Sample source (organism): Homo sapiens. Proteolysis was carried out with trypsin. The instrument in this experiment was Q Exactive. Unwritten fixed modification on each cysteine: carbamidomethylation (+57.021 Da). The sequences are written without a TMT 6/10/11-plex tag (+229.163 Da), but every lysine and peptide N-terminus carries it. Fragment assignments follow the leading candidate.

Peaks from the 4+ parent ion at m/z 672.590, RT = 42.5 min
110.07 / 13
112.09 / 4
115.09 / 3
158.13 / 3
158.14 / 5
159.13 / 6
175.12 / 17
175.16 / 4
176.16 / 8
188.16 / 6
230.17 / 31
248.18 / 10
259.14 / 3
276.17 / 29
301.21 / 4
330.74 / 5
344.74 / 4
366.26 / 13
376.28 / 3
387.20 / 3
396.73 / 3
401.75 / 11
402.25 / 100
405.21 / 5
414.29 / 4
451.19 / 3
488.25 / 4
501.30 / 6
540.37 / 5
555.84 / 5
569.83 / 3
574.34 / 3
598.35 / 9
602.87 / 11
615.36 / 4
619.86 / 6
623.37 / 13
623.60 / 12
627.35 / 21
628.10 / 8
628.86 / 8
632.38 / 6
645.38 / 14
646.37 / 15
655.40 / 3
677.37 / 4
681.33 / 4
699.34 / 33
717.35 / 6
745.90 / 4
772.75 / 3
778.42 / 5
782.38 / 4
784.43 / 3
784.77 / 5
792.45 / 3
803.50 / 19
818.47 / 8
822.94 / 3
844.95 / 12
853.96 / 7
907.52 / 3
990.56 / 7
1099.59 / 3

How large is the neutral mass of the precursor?
With 1.00728 as the proton mass, (m/z − 1.00728) × 4 = 2686.331 Da.

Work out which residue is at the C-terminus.
Arginine, written R.

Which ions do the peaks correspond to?
402.25  b3²⁺
699.34  y6-H3PO4
230.17  tag ion
276.17  y2
627.35  b7²⁺
803.50  b3
175.12  y1
110.07  immonium H
501.30  b5²⁺
405.21  y3
112.09  immonium R-NH3
488.25  y4-H3PO4
344.74  b2²⁺
569.83  b6²⁺
451.19  internal DPTH
907.52  internal PTHDVK
387.20  y3-H2O
259.14  y2-NH3

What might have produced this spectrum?
TKDPTHDVKT[Phospho]PNT[Phospho]ETR [firm]

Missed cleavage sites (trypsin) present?
Number missed: 2, directly after K2 and K9.

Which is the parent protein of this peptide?
Cytoskeleton-associated protein 2 (CKAP2, Q8WWK9), residues 570 to 585.

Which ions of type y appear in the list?
y1, y2 and y3.

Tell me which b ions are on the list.
b2, b3, b5, b6 and b7.